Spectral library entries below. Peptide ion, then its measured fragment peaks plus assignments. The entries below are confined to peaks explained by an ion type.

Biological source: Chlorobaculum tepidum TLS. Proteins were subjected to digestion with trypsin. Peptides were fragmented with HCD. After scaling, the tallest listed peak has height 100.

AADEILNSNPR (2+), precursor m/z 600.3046
187.071 3 int(AD)
215.139 2 int(EI-28)
217.082 5 int(DE-28)
228.135 2 int(LN)
243.134 3 int(EI)
245.077 26 int(DE)
255.146 9 y2-17
258.109 24 b3
272.172 15 y2
298.103 2 int(ADE-18)
316.115 9 int(ADE)
340.151 2 int(DEI-18)
358.162 9 int(DEI)
359.157 7 a4
369.141 4 b4-18
369.190 2 y3-17
386.216 5 y3
387.152 23 b4
429.199 4 int(ADEI)
472.242 6 a5
473.247 15 y4
482.226 1 b5-18
500.236 5 b5
569.280 2 y5-18
570.264 5 y5-17
587.290 48 y5
613.318 1 b6
682.363 2 y6-18
683.348 7 y6-17
700.374 100 y6
813.458 37 y7
924.492 3 y8-18
925.479 1 y8-17
942.501 13 y8
1040.507 2 y9-17
1057.527 18 y9
1128.566 2 y10
Confidence: almost certain

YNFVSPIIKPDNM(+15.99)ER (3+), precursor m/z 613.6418
183.149 22 int(PI-28)
185.092 11 int(SP)
187.108 4 int(VS)
211.144 31 int(PI)
219.149 16 int(FV-28)
234.124 14 int(NF-28)
242.187 13 int(IK)
247.144 12 int(FV)
250.119 10 a2
261.087 22 b2-17
262.119 9 int(NF)
278.114 78 b2
280.166 7 int(SPI-18)
298.176 36 int(SPI)
324.229 11 int(PII)
361.187 7 int(NFV)
380.161 15 y6-18^2
389.163 4 y6^2
397.245 5 int(VSPI)
411.261 13 int(SPII)
425.182 14 b3
452.324 5 int(PIIK)
453.211 9 y7^2
501.242 12 y8-17^2
509.754 4 y8^2
565.240 14 y4
626.338 16 y11-64^2
658.338 41 y11^2
675.874 6 y12-64^2
680.266 5 y5
707.872 11 y12^2
713.322 65 y6-64
749.407 11 y13-64^2
777.320 100 y6
781.404 16 y13^2
829.917 4 y14-17^2
838.425 5 y14^2
841.415 27 y7-64
905.414 37 y7
954.500 18 y8-64
1018.497 30 y8
1067.585 5 y9-64
1131.583 6 y9
1164.634 14 y10-64
1228.636 11 y10
1251.669 7 y11-64
1315.667 6 y11
Confidence: almost certain

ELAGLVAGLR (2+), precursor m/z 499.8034
185.165 7 int(LV-28)
213.160 4 int(LV)
215.139 73 a2
225.123 10 b2-18
228.134 13 int(VAG)
242.149 7 int(LAG)
243.134 23 b2
296.160 23 b3-18
328.198 6 y3-17
345.224 14 y3
353.182 30 b4-18
371.195 4 b4
399.235 7 y4-17
416.262 56 y4
466.266 7 b5-18
515.330 77 y5
628.415 18 y6
685.436 68 y7
756.473 100 y8
Confidence: almost certain

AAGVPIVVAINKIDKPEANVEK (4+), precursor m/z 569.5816
183.149 100 int(PI-28)
185.165 5 int(IV-28)
199.144 8 int(VV)
200.103 67 b3
211.145 70 int(PI)
213.160 5 int(IV)
228.135 6 int(IN)
243.146 8 int(NK)
258.146 8 y2-18
270.182 12 int(VVA)
271.177 55 a4
276.156 8 y2
299.172 19 b4
310.213 37 int(VPI)
383.266 5 int(IVVA)
393.704 5 y7^2
409.282 11 int(VPIV)
480.319 11 int(PIVVA)
489.268 4 y4
560.305 9 y5
589.673 6 y16^3
635.855 6 y11^2
659.719 32 y18^3
692.876 11 y12^2
749.418 17 y13^2
768.389 4 y7-18
784.937 44 y14^2
786.401 42 y7
825.961 6 y15-17^2
834.471 45 y15^2
875.494 10 y16-17^2
884.005 92 y16^2
896.483 5 y8-18
914.495 19 y8
940.547 19 y17^2
989.074 11 y18^2
1029.522 23 y9
1142.606 21 y10
1270.701 6 y11
1384.742 10 y12
Confidence: almost certain